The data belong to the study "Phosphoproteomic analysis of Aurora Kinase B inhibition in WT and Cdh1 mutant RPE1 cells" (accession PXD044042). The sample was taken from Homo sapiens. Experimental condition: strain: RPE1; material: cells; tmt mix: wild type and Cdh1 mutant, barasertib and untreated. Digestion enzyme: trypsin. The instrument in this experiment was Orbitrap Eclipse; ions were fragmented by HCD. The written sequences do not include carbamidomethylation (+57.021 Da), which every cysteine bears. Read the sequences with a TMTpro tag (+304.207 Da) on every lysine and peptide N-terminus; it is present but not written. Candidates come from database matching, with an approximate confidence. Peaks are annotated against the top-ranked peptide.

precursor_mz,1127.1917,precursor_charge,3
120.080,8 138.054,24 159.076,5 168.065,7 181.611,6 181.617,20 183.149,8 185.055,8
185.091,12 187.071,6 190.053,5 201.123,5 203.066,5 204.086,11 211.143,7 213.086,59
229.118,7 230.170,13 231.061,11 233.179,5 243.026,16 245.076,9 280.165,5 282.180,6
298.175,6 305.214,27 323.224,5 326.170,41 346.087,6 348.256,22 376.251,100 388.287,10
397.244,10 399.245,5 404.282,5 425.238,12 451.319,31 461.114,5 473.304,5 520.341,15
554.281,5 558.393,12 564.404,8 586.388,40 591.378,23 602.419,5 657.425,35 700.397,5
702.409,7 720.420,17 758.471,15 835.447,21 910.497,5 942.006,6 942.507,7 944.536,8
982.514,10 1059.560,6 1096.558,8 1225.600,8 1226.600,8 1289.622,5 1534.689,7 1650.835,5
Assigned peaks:
- y1 +K, 451.319
- b1 +A, 376.251
- b2 +P, 473.304
- b3 +L, 586.388
- b4 +A, 657.425
- b5 +T, 758.471
- b7 +GE, 944.536
- b8 +D, 1059.560
- b10 +DD, 1289.622
- y2-H3PO4, 520.341
- y3-H3PO4, 591.378
- y4-H3PO4, 720.420
- y5-H3PO4, 835.447
- y6-H3PO4, 982.514
- y7-H3PO4, 1096.558
- y8-H3PO4, 1225.600
- a1, 348.256
- a3, 558.393
- int. TG, 159.076
- int. PL-CO, 183.149
- int. PD-CO, 185.091
- int. GE, 187.071
- int. EV-CO, 201.123
- int. DD-CO, 203.066
- int. PL, 211.143
- int. PD, 213.086
- int. EV, 229.118
- int. DD, 231.061
- int. ED, 245.076
- int. PLA, 282.180
- int. EVP, 326.170
- int. DDD, 346.087
- int. VPDL, 425.238
- int. DDDD, 461.114
- int. PDLVE, 554.281
- Imm-F, 120.080
- tag ion, 305.214
- y8-H3PO4 iso1, 1226.600
Interpretation: APLATGEDDDDEVPDLVENFDEAS[Phospho]K - 99%
Theoretical neutral mass: 3378.5525 Da
Matched intensity: 75%
Backbone bonds with an ion: 9 of 24
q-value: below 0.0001
Protein: Transcription factor BTF3 (BTF3, P20290)
Observed mass: 3378.553 Da